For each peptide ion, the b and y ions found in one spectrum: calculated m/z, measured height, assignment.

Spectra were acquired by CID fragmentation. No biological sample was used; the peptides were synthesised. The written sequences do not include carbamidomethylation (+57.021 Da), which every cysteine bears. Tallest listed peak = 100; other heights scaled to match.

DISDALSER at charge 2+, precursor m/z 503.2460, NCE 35
175.12 5 y1
229.12 27 b2
288.16 1 y5^2
304.16 5 y2
316.15 5 b3
389.19 5 y7^2
391.19 28 y3
431.18 5 b4
445.73 1 y8^2
502.21 1 b5
575.31 10 y5
615.30 16 b6
690.34 11 y6
702.33 3 b7
777.37 100 y7
831.37 1 b8
890.46 1 y8

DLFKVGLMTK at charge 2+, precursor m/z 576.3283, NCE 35
229.12 19 b2
248.16 11 y2
275.16 1 y5^2
302.18 1 b5^2
376.19 15 b3
379.20 12 y3
388.74 9 y7^2
452.75 1 b8^2
462.27 94 y8^2
492.29 7 y4
503.28 1 b9^2
504.28 9 b4
518.81 77 y9^2
549.31 78 y5
603.35 22 b5
648.37 100 y6
660.37 4 b6
773.46 8 b7
776.47 63 y7
904.50 13 b8
923.54 43 y8
1005.54 9 b9

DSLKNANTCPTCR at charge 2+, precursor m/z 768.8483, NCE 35
316.15 3 b3
372.19 6 b7^2
436.20 2 y3
444.25 5 b4
533.25 58 y4
547.23 3 y9^2
551.25 12 b10^2
558.29 14 b5
601.78 3 b11^2
611.28 17 y10^2
629.33 11 b6
681.79 9 b12^2
693.28 16 y5
711.33 57 y12^2
743.37 5 b7
794.33 26 y6
844.42 5 b8
908.37 38 y7
979.41 42 y8
1004.45 3 b9
1093.45 100 y9
1202.55 1 b11
1334.63 2 y11
1362.58 3 b12

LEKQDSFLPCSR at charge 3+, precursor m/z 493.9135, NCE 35
175.12 1 y1
186.12 1 b3^2
243.13 2 b2
250.15 1 b4^2
260.12 31 y4^2
262.15 2 y2
307.66 1 b5^2
316.66 8 y5^2
351.18 2 b6^2
371.23 1 b3
390.20 1 y6^2
422.18 5 y3
424.71 6 b7^2
433.71 1 y7^2
481.25 71 b8^2
491.23 1 y8^2
499.29 1 b4
519.23 100 y4
555.26 1 y9^2
609.79 2 b10^2
614.31 2 b5
619.30 5 y10^2
632.32 8 y5
653.31 1 b11^2
683.82 1 y11^2
701.35 2 b6
779.39 1 y6
848.41 10 b7
866.42 1 y7
961.50 10 b8
1058.55 1 b9

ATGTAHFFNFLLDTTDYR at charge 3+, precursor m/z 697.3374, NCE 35
227.11 2 y3^2
230.11 1 b3
270.13 1 b6^2
277.63 2 y4^2
328.16 1 y5^2
331.16 1 b4
338.18 100 y2
343.67 1 b7^2
402.20 2 b5
417.20 1 b8^2
442.21 16 y7^2
453.21 28 y3
474.22 4 b9^2
498.75 6 y8^2
539.26 11 b6
554.26 72 y4
572.29 12 y9^2
604.30 7 b11^2
629.31 17 y10^2
655.30 73 y5
660.84 8 b12^2
718.35 58 b13^2
770.33 70 y6
776.38 5 y12^2
833.39 7 b8
844.91 11 y13^2
876.92 69 b16^2
880.43 2 y14^2
883.42 27 y7
947.44 3 b9
959.46 15 y16^2
996.50 2 y8
1094.51 1 b10
1143.57 1 y9
1207.59 1 b11
1257.61 1 y10
1320.67 1 b12
1435.70 2 b13

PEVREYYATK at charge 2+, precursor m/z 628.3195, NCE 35
227.10 3 b2
248.16 7 y2
306.16 1 b5^2
319.20 4 y3
323.17 1 y5^2
326.17 1 b3
387.69 2 y6^2
387.69 2 b6^2
465.74 1 y7^2
469.22 3 b7^2
482.26 7 y4
482.27 7 b4
504.74 5 b8^2
515.27 100 y8^2
555.27 3 b9^2
579.79 2 y9^2
611.31 9 b5
645.32 4 y5
774.37 9 y6
774.38 9 b6
930.47 3 y7
937.44 14 b7
1008.48 31 b8
1029.54 4 y8
1109.53 16 b9
1158.58 1 y9

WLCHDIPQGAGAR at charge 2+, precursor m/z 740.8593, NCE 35
246.16 1 y2
280.15 2 y6^2
300.17 5 b2
303.18 3 y3
374.21 3 y4
385.22 1 y8^2
413.19 9 b6^2
431.24 8 y5
460.20 10 b3
511.26 22 y10^2
525.74 2 b8^2
554.26 2 b9^2
559.29 3 y6
591.28 45 y11^2
597.26 7 b4
618.28 4 b11^2
647.82 8 y12^2
653.80 6 b12^2
656.35 100 y7
712.29 52 b5
769.43 28 y8
825.37 48 b6
884.46 31 y9
922.42 2 b7
1021.52 29 y10
1050.48 3 b8
1107.50 1 b9
1178.54 4 b10
1181.55 10 y11
1235.56 1 b11
1294.63 1 y12
1306.60 3 b12

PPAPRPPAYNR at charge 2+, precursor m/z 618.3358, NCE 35
175.12 4 y1
195.11 9 b2
260.16 3 b5^2
266.15 15 b3
289.16 5 y2
310.66 2 y5^2
357.21 1 b7^2
359.19 7 y6^2
363.20 2 b4
437.24 2 y7^2
452.23 4 y3
474.26 9 b9^2
485.76 30 y8^2
519.30 37 b5
521.28 29 y9^2
523.26 9 y4
531.28 36 b10^2
569.81 64 y10^2
620.32 2 y5
713.41 3 b7
717.37 100 y6
784.45 6 b8
873.47 3 y7
947.51 12 b9
970.52 5 y8
1041.56 3 y9
1061.55 48 b10
1138.61 1 y10

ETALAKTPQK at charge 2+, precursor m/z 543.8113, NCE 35
231.10 4 b2
275.17 21 y2
301.19 11 y5^2
302.13 30 b3
372.22 39 y3
393.25 23 y7^2
406.73 54 b8^2
415.22 40 b4
470.76 70 b9^2
479.29 100 y9^2
486.26 65 b5
601.37 57 y5
614.35 64 b6
672.40 70 y6
715.40 50 b7
785.49 50 y7
812.45 44 b8
856.53 17 y8
940.51 59 b9
957.57 29 y9

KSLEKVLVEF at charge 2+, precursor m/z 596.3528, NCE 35
166.09 1 y1
216.13 4 b2
295.13 15 y2
329.22 5 b3
343.22 3 b6^2
394.20 6 y3
399.76 5 b7^2
432.25 4 y7^2
449.29 17 b8^2
458.26 21 b4
507.28 7 y4
513.81 100 b9^2
532.31 34 y9^2
586.36 40 b5
606.35 2 y5
685.42 18 b6
734.44 13 y6
798.51 28 b7
863.49 8 y7
897.58 83 b8
976.57 15 y8
1026.62 16 b9
1063.60 50 y9